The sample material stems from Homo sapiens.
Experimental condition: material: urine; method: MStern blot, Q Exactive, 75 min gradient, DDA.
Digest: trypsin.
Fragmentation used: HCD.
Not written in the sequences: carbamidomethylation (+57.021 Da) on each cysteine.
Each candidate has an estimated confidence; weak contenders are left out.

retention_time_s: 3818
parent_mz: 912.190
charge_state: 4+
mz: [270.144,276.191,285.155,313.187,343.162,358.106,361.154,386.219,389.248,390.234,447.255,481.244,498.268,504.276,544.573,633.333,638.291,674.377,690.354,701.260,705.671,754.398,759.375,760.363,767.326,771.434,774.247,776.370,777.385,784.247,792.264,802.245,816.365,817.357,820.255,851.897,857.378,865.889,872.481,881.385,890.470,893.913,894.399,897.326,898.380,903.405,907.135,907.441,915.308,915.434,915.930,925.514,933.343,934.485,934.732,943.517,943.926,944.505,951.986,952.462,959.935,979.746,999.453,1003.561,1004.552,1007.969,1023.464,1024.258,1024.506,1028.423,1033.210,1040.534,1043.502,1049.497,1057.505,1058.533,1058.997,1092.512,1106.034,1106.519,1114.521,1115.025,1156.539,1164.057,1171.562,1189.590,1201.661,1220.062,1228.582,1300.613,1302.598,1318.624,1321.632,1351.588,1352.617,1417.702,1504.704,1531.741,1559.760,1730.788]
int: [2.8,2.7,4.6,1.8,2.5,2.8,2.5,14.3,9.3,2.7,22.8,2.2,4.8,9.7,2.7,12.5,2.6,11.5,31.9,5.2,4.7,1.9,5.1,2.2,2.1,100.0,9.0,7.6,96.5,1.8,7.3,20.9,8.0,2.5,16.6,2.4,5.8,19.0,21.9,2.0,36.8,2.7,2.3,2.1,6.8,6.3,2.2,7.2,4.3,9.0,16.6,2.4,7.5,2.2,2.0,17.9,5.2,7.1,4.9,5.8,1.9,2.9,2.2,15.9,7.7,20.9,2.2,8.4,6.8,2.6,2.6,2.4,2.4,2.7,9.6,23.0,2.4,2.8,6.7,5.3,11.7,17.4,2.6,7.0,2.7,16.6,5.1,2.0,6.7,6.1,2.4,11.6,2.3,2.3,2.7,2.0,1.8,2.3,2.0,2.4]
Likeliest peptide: KNHEEEMKEFSNQVVGQVNVEMDATPGIDLTR as its M+1 isotope
P(correct): 0.90
Competing matches: nothing close
Modifications: none; Formula: C153H246N44O55S2; Share of listed intensity explained: 51%; Protein match: Keratin, type I cytoskeletal 13 (KRT13, P13646); Species: Homo sapiens; Measured neutral mass: 3644.731 Da (M+1 peak); Stretches of unproven order: K1-E5, K8-F10, S11-Q13, G27-I28, L30-R32
Annotated peaks:
mz,ion
270.144,ATP internal
285.155,VGQ internal
313.187,VNV internal
343.162,NVE internal
386.219,y7++
389.248,y3
504.276,y4
544.573,b13+++
638.291,b5
674.377,y6
754.398,y7-NH3
767.326,b6
771.434,y7
776.370,b20+++
816.365,b13++
857.378,b14-NH3++
865.889,b14++
872.481,y8
898.380,b7
907.441,precursor-H2O++++
915.434,b15++
915.930,b15++ isotope
925.514,y9-H2O
943.517,y9
943.926,b16++
999.453,b17-NH3++
1007.969,b17++
1040.534,y10-H2O
1057.505,b18++
1058.533,y10
1114.521,b19++
1115.025,b19++ isotope
1164.057,b20++
1171.562,y11-H2O
1189.590,y11
1220.062,b21-NH3++
1228.582,b21++
1300.613,y12-H2O
1302.598,b10
1318.624,y12
1351.588,b23++
1417.702,y13
1531.741,y14
1559.760,y28-H2O++
1730.788,b14